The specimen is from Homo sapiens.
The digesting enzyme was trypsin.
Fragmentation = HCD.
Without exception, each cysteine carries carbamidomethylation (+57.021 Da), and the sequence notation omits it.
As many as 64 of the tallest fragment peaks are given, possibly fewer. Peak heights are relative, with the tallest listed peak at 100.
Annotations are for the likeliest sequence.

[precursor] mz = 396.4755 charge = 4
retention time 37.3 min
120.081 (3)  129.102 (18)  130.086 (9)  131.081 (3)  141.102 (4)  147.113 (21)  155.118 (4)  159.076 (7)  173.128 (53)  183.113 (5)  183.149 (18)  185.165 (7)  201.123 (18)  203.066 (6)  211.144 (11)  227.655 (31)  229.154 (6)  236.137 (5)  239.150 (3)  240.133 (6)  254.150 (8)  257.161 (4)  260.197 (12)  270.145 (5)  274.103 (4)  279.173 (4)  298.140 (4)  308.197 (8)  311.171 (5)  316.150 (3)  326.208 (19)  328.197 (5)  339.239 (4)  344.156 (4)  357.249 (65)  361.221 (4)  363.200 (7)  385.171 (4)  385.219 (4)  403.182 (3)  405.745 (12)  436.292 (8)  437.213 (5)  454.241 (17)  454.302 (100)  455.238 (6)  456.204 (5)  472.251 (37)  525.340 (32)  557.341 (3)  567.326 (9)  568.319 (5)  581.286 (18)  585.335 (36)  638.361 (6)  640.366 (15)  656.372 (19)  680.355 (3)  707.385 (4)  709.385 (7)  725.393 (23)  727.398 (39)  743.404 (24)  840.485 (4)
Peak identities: y(1) +K (147.113), y(2) +L (260.197), y(3) +P (357.249), y(4) +P (454.302), y(4)^2 (227.655), y(5) +A (525.340), y(6) +D (640.366), y(7) +S (727.398), y(8) +L (840.485), b(2) +KQ (257.161), b(3) +A (328.197), b(4) +G (385.219), b(5) +S (472.251), b(6) +L (585.335), b(7) +A (656.372), b(8) +S (743.404), y(1)-18 (129.102), y(1)-17 (130.086), y(3)-18 (339.239), y(4)-18 (436.292), y(7)-18 (709.385), b(2)-18 (239.150), b(2)-17 (240.133), b(2)-18^2 (120.081), b(3)-17 (311.171), b(5)-18 (454.241), b(6)-18 (567.326), b(7)-18 (638.361), b(8)-18 (725.393), b(8)-18^2 (363.200), a(6) (557.341), int(AS-28) (131.081), int(AS) (159.076), int(SL-28) (173.128), int(SL-18) (183.113), int(PL-28) (183.149), int(SL) (201.123), int(SD) (203.066), int(PL) (211.144), int(SDA) (274.103), int(LSD-18) (298.140), int(PPL) (308.197), int(LSD) (316.150), int(QAGS) (344.156), int(SLSD) (403.182)
Top candidate: KQAGSLASLSDAPPLK
Estimated confidence: secure
Precursor mass error: +0.2 ppm
Matched intensity: 85%
Measured neutral mass: 1581.873 Da
Residues the ladder does not order: K1-Q2